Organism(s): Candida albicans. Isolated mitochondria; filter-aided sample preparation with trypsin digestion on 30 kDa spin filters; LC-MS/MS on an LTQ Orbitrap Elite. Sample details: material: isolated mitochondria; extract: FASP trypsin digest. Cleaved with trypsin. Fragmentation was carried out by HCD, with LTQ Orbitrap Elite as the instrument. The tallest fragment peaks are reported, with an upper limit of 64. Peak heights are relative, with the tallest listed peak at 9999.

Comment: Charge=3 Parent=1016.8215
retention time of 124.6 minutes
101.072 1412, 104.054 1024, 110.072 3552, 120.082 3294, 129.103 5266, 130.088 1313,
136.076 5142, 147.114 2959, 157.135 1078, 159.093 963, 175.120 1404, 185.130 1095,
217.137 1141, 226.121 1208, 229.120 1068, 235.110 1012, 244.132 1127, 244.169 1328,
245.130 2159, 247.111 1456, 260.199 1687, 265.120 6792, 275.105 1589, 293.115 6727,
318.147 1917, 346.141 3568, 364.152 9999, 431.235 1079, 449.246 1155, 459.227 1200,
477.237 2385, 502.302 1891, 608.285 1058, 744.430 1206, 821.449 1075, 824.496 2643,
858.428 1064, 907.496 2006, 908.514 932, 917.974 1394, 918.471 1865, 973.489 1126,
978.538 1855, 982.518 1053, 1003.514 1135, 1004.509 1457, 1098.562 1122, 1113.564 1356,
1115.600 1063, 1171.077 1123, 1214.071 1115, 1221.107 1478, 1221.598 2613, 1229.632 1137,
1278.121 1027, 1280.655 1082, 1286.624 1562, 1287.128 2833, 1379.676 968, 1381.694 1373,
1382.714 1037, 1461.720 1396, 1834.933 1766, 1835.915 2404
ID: EYAIMTDFDKPYITMNHAYEINQLK (prob. 99%)
Chemical formula: C138H206N32O42S2 | Monoisotopic mass: 3047.4409 Da | Precursor mass error: +0.6 ppm | Bond coverage: 14 of 24 | Source protein: isoleucine--tRNA ligase (CAALFM_CR03400WA, A0A1D8PSG5) | Location: 159-183 | Taxon: Candida albicans | Measured neutral mass: 3047.443 Da
Annotation: 147.114 [y1], 260.199 [y2], 502.302 [y4], 744.430 [y6], 907.496 [y7], 978.538 [y8], 1115.600 [y9], 1229.632 [y10], 1461.720 [y12], 1834.933 [y15], 917.974 [y15++], 1221.107 [y20++], 1286.624 [y21++], 293.115 [b2], 364.152 [b3], 477.237 [b4], 608.285 [b5], 129.103 [y1-H2O], 130.088 [y1-NH3], 1098.562 [y9-NH3], 973.489 [y16-NH3++], 1278.121 [y21-NH3++], 275.105 [b2-H2O], 346.141 [b3-H2O], 459.227 [b4-H2O], 265.120 [a2], 449.246 [a4], 157.135 [int(AI-CO)], 185.130 [int(AI)], 235.110 [int(YA)], 244.132 [int(DK)], 101.072 [imm(Q)], 104.054 [imm(M)], 110.072 [imm(H)], 120.082 [imm(F)], 136.076 [imm(Y)], 918.471 [y15++ M+1], 1221.598 [y20++ M+1], 1287.128 [y21++ M+1]